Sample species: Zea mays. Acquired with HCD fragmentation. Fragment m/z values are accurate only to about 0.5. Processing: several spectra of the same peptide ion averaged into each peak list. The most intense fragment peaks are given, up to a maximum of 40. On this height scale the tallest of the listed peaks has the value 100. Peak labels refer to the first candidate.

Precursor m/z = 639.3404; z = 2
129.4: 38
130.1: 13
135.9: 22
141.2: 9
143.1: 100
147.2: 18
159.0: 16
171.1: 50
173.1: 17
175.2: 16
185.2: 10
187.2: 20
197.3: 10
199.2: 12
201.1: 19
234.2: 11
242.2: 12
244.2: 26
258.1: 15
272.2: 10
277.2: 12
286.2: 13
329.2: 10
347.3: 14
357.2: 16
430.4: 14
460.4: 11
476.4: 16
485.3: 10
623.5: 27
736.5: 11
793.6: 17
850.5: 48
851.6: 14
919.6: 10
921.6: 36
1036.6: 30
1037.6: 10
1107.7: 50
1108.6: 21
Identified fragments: 143.1 a2 | 171.1 b2 | 1107.7 y11 | 850.5 y8 | 921.6 y9 | 1036.6 y10 | 623.5 y5 | 1108.6 y11 13C | 147.2 y1 | 793.6 y7 | 476.4 y4 | 357.2 b4 | 851.6 y8 13C | 347.3 y3 | 242.2 b3 | 234.2 y2 | 736.5 y6 | 329.2 a4 | 1037.6 y10 13C | 485.3 b6
What it could be:
1. AVADAGGIFELSK (confidence 99%)
Modifications: none | Formula: C57H92N14O19 | Explained intensity: 63% | Order not fixed by the main ion series: A1-V2